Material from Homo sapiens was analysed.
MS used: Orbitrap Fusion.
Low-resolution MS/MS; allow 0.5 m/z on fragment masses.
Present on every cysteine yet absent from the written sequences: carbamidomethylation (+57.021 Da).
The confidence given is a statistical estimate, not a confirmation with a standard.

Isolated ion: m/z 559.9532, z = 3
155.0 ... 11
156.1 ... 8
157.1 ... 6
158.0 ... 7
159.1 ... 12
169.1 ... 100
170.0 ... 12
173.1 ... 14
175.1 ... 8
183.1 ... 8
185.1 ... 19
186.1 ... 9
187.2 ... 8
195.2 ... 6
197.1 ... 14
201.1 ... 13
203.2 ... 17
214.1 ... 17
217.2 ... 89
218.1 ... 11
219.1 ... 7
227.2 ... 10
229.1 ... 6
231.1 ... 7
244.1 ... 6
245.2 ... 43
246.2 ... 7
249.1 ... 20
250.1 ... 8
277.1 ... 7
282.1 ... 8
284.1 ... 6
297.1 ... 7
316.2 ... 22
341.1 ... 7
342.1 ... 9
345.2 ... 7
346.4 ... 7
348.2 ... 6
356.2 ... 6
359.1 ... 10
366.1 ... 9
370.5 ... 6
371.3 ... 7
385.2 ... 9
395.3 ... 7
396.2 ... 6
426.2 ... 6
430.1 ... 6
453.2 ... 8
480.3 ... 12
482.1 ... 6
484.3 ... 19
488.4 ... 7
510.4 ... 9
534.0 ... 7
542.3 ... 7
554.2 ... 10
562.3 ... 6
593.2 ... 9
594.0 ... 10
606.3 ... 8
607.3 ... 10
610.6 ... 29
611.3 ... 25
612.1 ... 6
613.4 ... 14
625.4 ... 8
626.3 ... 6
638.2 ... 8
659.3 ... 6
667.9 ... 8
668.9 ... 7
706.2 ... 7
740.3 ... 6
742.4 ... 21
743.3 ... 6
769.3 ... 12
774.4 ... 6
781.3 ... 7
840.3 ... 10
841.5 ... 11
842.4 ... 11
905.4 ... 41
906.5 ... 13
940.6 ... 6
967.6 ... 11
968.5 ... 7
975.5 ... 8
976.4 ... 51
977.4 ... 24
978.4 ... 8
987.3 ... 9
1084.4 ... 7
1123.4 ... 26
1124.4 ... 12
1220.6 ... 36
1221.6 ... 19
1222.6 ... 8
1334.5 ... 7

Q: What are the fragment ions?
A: 155.0 [y1] | 217.2 [a2] | 245.2 [b2] | 316.2 [a3] | 453.2 [y6++] | 484.3 [y3] | 562.3 [y8++] | 611.3 [y9++] | 613.4 [y4] | 667.9 [y10++] | 742.4 [y5] | 743.3 [y5 iso1] | 905.4 [y6] | 906.5 [y6 iso1] | 976.4 [y7] | 977.4 [y7 iso1] | 1123.4 [y8] | 1124.4 [y8 iso1] | 1220.6 [y9] | 1221.6 [y9 iso1] | 1334.5 [y10]

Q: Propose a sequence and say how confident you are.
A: LMVNPFAYEEYR[+10.0083]K[+8.0142] (confident)

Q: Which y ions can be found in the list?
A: y1, y3, y4, y5, y6, y7, y8, y9 and y10.

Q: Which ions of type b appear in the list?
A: b2.